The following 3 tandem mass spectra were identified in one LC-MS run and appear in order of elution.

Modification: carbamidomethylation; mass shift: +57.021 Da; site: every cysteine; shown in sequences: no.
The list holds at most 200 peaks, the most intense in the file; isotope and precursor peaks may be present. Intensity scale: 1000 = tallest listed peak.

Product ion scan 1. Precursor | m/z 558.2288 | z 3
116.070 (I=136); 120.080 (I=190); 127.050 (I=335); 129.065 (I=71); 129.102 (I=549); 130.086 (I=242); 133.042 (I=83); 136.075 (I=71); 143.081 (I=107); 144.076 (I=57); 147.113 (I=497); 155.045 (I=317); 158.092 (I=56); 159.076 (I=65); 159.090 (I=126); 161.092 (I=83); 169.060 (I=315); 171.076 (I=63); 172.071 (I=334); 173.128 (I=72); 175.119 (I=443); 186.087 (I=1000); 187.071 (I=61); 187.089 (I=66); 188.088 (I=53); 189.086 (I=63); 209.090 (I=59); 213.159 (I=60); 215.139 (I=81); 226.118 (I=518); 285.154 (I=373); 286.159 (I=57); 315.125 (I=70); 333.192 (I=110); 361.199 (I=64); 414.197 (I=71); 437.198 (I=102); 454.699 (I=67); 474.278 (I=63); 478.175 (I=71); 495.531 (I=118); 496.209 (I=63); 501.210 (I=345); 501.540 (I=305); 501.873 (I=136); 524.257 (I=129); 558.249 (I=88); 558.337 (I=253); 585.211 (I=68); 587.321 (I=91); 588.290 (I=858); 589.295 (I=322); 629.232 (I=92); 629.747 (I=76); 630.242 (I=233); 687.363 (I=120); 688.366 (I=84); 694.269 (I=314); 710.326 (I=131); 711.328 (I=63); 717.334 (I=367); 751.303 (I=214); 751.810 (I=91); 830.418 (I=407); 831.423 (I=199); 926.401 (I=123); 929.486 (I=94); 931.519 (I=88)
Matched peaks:
mz,ion
129.102,y_1-18
130.086,y_1-17
133.042,immonium C(cam)
144.076,a_2
147.113,y_1
155.045,b_2-17
159.090,immonium W
172.071,b_2
333.192,y_2
437.198,y_6^2+
501.210,y_11^3+
501.540,y_11^3+ M+1
501.873,y_11^3+ M+2
629.232,PQQCD internal
629.747,y_9-18^2+
630.242,y_9-17^2+
694.269,y_10-17^2+
751.303,y_11^2+
751.810,y_11^2+ M+1
Best hit: GNPQQCDCGHWWK (confidence 0.90)
Mods: only the fixed ones | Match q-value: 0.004 | Protein match: Cytochrome c oxidase subunit 5B, mitochondrial (TRIADDRAFT_64068, B3S274) | Protein positions: 131-143

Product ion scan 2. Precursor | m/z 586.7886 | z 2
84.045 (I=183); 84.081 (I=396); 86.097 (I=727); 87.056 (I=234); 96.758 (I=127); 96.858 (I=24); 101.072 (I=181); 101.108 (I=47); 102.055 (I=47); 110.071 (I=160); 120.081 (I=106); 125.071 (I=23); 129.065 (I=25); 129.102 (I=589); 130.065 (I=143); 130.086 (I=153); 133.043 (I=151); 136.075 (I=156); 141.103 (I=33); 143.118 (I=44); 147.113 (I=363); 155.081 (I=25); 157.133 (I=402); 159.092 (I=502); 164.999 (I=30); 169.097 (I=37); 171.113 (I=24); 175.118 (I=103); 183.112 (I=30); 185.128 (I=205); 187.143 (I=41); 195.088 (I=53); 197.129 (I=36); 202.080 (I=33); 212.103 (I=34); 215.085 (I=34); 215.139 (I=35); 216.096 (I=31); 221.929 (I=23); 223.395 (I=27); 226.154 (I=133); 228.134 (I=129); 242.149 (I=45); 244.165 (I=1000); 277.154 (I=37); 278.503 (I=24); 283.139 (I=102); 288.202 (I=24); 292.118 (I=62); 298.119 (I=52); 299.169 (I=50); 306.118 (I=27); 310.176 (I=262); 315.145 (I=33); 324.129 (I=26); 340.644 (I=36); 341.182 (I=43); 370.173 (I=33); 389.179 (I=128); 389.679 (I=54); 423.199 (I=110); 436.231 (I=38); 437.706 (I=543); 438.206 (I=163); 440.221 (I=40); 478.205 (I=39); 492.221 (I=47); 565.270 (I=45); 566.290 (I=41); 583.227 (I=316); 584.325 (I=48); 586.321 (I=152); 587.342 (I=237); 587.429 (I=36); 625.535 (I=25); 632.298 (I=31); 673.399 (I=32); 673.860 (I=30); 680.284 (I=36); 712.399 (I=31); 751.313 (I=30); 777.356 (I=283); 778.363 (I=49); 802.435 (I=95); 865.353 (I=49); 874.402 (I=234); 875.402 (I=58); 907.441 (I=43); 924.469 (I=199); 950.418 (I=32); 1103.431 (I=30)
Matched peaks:
mz,ion
84.045,immonium E-18
86.097,immonium L/I
87.056,immonium N
102.055,immonium E
120.081,immonium F
157.133,a_2
175.118,y_1
185.128,b_2
299.169,b_3
389.179,y_6^2+
389.679,y_6^2+ M+1
436.231,y_3
437.706,y_7^2+
438.206,y_7^2+ M+1
565.270,y_4
777.356,y_6
778.363,y_6 M+1
874.402,y_7
875.402,y_7 M+1
Best hit: ALNPPDEFNR (confidence 0.98)
Mods: none | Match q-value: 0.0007 | Protein match: Glycine--tRNA ligase (TRIADDRAFT_33686, B3SD13) | Protein positions: 58-67
Probable co-eluting peptide: HGEVCPANWQPGSQTIKPDPK (4+, m/z 587.29): y_1 147.113, b_2 195.088, y_2 244.165, b_3 324.129, b_4 423.199, b_5 583.227, b_6 680.284, b_7 751.313

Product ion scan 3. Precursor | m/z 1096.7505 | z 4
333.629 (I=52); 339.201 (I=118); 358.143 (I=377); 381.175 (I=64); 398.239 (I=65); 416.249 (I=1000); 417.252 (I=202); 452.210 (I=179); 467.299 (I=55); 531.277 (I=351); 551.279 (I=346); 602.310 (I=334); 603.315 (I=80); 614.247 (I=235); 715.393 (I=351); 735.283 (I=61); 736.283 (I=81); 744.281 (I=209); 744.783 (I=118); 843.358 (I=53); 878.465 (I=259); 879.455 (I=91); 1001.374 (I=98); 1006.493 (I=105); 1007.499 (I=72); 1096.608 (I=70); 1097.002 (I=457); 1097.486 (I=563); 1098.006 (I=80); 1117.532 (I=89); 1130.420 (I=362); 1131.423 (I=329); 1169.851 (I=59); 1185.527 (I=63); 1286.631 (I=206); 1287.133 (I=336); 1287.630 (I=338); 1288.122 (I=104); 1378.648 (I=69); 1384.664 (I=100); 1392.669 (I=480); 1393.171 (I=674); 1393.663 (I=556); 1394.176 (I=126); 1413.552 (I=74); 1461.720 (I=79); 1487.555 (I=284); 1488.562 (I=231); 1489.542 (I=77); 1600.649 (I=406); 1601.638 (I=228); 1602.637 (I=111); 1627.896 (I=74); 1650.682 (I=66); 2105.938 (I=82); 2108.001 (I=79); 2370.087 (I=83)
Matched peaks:
mz,ion
339.201,PAAV internal
358.143,EPM internal
381.175,PDPA internal
398.239,y_4-18
416.249,y_4
417.252,y_4 M+1
452.210,PDPAA internal
467.299,PAAVK internal
531.277,y_5
551.279,PDPAAV internal
602.310,y_6
603.315,y_6 M+1
614.247,b_10^2+
715.393,y_7
735.283,b_12-18^2+
744.281,b_12^2+
744.783,b_12^2+ M+1
878.465,y_8
1001.374,b_8
1117.532,y_19^2+
1130.420,b_9
1131.423,b_9 M+1
1286.631,y_23^2+
1287.133,y_23^2+ M+1
1287.630,y_23^2+ M+2
1288.122,y_23^2+ M+3
1378.648,y_12
1392.669,y_25^2+
1393.171,y_25^2+ M+1
1393.663,y_25^2+ M+2
1394.176,y_25^2+ M+3
1487.555,b_12
1488.562,b_12 M+1
1600.649,b_13
2105.938,y_18
Best hit: KPDDWDEDEPMEIPDPAAVKPESWLDDEQQYIADPTAK (confidence 0.90)
Mods: none | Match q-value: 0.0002 | Protein match: Calnexin (TRIADDRAFT_50321, B3RYH9) | Protein positions: 223-260

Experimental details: This one is from Trichoplax sp. H2. Sample details: material: whole animals. Digestion enzyme: trypsin. Precursors were fragmented using HCD; instrument: Q Exactive.